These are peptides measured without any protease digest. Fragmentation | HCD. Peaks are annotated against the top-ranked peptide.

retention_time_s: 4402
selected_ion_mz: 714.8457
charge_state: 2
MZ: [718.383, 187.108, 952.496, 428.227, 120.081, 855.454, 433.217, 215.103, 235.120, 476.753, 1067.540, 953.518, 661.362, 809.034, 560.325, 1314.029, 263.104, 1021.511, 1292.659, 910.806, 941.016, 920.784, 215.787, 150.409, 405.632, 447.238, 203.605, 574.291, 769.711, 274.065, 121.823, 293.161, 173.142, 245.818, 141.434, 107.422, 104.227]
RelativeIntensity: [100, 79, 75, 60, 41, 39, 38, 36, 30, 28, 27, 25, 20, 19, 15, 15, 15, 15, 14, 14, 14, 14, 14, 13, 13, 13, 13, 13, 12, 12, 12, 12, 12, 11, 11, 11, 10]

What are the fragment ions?
447.238 [y5], 560.325 [y6 +L], 661.362 [y7 +T], 718.383 [y8 +G], 855.454 [y9 +H], 428.227 [y9(2+)], 952.496 [y10 +P], 476.753 [y10(2+)], 1067.540 [y11 +D], 215.103 [b2 +DV], 187.108 [a2], 235.120 [PH internal], 263.104 [FD internal], 120.081 [imm(F)]

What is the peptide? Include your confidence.
DVFDPHGTLSGGAR
How sure: 0.99
Lower-ranked matches: n/a

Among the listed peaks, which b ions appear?
b2.